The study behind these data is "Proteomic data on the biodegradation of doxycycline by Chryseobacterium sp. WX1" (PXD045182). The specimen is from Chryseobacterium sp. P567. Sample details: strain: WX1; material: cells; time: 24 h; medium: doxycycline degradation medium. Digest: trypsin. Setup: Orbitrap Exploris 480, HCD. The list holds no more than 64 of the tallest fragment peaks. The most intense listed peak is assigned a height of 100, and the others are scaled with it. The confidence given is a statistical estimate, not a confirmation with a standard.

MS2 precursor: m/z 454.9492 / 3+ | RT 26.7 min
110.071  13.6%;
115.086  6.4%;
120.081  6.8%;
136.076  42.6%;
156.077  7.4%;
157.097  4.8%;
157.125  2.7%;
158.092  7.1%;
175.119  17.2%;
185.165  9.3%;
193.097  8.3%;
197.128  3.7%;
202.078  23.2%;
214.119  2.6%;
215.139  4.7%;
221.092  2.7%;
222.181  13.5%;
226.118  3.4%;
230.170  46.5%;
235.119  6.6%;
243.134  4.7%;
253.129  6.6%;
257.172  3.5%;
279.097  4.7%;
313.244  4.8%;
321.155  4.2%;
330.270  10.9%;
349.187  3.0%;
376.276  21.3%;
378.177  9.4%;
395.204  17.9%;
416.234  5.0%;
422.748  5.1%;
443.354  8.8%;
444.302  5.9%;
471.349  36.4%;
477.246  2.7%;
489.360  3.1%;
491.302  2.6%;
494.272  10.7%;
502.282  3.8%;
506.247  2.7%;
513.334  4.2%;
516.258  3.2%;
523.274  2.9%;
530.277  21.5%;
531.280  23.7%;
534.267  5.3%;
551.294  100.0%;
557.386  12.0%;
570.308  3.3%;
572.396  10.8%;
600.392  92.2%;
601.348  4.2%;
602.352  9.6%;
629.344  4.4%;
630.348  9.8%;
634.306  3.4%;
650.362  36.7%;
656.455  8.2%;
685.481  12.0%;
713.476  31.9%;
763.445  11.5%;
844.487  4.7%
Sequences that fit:
  K[+229.1629]LELVGVGYR: fairly high, 95%
  [+229.1629]-KLELVGVGYR: very low, 5%
Positional isomers that this scan does not fully resolve.
Modifications: a TMT 6/10/11-plex tag on K1; Elemental formula: C60[13C]4H108N15[15N]O16; Theoretical neutral mass: 1361.8234 Da; Bonds covered: 8 of 9; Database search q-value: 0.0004; Residues the ladder does not order: K1-L2
Matched peaks (best match):
imm Y	136.08
int VG	157.10
y1-NH3	158.09
y1	175.12
int GY-CO	193.10
int GVG	214.12
int LE-CO	215.14
int GY	221.09
cleaved tag	230.17
int LE	243.13
y2-NH3	321.16
a1	330.27
y3-NH3	378.18
y3	395.20
a2	443.35
b2	471.35
y4-NH3	477.25
y4	494.27
b8++	513.33
y5-NH3	534.27
y5	551.29
a3	572.40
b3	600.39
y6	650.36
a4	685.48
b4	713.48
y7	763.45